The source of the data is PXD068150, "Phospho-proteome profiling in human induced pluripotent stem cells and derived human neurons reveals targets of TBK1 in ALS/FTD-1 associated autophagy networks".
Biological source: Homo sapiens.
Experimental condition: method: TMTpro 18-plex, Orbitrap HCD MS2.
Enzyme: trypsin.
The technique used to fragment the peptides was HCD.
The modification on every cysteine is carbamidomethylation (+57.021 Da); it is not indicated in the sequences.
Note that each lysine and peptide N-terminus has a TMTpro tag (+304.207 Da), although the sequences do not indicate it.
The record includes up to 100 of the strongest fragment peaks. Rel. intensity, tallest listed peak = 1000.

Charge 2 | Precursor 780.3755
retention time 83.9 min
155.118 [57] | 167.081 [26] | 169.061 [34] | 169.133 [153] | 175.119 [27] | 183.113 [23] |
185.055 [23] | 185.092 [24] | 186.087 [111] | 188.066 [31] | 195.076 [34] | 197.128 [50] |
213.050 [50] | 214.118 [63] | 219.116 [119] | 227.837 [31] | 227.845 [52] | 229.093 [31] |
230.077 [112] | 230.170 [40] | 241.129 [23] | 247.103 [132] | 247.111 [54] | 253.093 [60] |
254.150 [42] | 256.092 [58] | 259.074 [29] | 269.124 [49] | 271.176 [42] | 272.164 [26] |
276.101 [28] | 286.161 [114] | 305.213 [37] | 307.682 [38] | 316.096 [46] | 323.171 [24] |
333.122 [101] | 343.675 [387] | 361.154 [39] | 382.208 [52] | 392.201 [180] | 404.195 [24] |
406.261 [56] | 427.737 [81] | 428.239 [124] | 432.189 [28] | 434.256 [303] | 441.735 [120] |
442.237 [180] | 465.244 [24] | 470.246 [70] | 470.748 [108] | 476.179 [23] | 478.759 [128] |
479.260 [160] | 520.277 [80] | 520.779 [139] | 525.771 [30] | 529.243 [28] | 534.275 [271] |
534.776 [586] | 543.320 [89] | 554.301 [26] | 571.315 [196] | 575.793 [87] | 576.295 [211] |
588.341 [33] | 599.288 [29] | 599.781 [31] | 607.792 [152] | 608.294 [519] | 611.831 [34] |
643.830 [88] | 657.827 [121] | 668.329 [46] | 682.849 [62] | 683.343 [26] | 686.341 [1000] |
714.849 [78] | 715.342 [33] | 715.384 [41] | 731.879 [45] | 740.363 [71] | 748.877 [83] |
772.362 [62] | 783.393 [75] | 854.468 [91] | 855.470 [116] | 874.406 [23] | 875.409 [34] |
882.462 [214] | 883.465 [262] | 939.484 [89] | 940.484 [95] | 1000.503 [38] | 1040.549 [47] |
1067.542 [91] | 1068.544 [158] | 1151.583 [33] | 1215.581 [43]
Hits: {"EHDPVGQM(+15.99)VNN": "confident"}
Modified residues: oxidation on M8
Precursor mass error: -0.4 ppm
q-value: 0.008
Source protein: Exportin-2 (CSE1L, P55060)
Residues: 913-923
Specificity: one end was not made by the enzyme
Marked peaks:
- b3, 686.341
- b1, 434.256
- b7++, 534.275
- b5, 882.462
- b2, 571.315
- b8++, 607.792
- y2, 247.103
- b5++, 441.735
- y2-NH3, 230.077
- internal-GQM(+15.99), 333.122
- b6 isotope, 940.484
- b7, 1067.542
- a5, 854.468
- a2, 543.320
- b6, 939.484
- b4, 783.393
- b6++, 470.246
- a1, 406.261
- internal-PVGQ, 382.208
- b3-H2O, 668.329
- internal-PVG, 254.150
- internal-M(+15.99)VN, 361.154
- cleaved tag, 305.213
- y2-H2O, 229.093
- internal-PVGQM(+15.99), 529.243
- internal-VGQM(+15.99), 432.189
- y8, 874.406
- y4-NH3, 476.179